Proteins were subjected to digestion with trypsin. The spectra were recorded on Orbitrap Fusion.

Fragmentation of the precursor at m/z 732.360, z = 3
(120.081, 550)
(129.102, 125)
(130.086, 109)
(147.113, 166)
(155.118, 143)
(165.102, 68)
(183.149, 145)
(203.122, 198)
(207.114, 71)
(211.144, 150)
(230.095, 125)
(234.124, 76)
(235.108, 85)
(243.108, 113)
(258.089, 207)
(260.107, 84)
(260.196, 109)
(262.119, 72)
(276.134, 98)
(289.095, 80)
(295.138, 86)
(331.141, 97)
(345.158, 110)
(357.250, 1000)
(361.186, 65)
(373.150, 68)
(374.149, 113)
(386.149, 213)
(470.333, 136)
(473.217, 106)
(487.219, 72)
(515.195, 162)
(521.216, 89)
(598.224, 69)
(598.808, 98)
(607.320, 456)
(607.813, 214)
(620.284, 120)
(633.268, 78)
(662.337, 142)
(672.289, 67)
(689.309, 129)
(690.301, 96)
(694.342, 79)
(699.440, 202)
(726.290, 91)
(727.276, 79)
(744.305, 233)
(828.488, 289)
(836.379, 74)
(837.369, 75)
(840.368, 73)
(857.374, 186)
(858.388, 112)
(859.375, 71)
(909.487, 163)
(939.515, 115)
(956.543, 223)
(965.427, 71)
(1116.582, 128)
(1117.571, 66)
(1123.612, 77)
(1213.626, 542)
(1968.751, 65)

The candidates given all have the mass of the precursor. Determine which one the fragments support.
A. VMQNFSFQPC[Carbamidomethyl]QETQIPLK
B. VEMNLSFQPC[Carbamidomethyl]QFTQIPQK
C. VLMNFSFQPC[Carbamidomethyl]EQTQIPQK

The answer is A.

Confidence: very high, 99%
Fragment annotation: y_1 (147.113), y_2 (260.196), y_3 (357.250), y_4 (470.333), y_6 (699.440), y_7 (828.488), y_8 (956.543), y_9 (1116.582), y_10 (1213.626), y_10^2 (607.320), b_4 (473.217), b_5 (620.284), y_1-18 (129.102), y_1-17 (130.086), y_8-17 (939.515), y_10-17^2 (598.808), y_11-18^2 (662.337), b_6-18 (689.309), b_6-17 (690.301), b_7-18 (836.379), b_7-17 (837.369), b_8-17 (965.427), a_2 (203.122), internal IP-28 (183.149), internal FS-28 (207.114), internal IP (211.144), internal PC[Carbamidomethyl]-28 (230.095), internal NF-28 (234.124), internal FS (235.108), internal QN (243.108), internal PC[Carbamidomethyl] (258.089), internal MQ (260.107), internal NF (262.119), internal FQ (276.134), internal C[Carbamidomethyl]Q (289.095), internal MQN (374.149), internal QPC[Carbamidomethyl] (386.149), internal PC[Carbamidomethyl]QE (515.195), internal MQNF (521.216), immonium F (120.081)